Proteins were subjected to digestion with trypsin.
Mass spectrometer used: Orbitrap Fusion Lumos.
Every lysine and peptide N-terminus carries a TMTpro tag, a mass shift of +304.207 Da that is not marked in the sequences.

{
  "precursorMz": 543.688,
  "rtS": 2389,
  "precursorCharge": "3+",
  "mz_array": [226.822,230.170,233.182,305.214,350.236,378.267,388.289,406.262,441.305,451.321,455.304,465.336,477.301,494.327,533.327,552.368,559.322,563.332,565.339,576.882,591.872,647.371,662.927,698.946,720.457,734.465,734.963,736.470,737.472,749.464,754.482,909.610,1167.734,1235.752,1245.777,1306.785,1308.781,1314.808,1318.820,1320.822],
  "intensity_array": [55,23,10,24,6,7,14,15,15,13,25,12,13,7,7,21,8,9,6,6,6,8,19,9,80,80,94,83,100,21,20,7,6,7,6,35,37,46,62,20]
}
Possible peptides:
- TAKTAPK (90%)
Monoisotopic mass: 1628.0443 Da
Matched intensity: 18%
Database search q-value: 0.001
Precursor neutral mass: 1628.042 Da
Order taken from the database: T4-P6
Peak identities: {"y1": 451.321, "y4": 720.457, "y5^2+": 576.882, "b1": 406.262, "b2": 477.301, "b3": 909.610, "b3^2+": 455.304, "a1": 378.267, "intact tag": 305.214}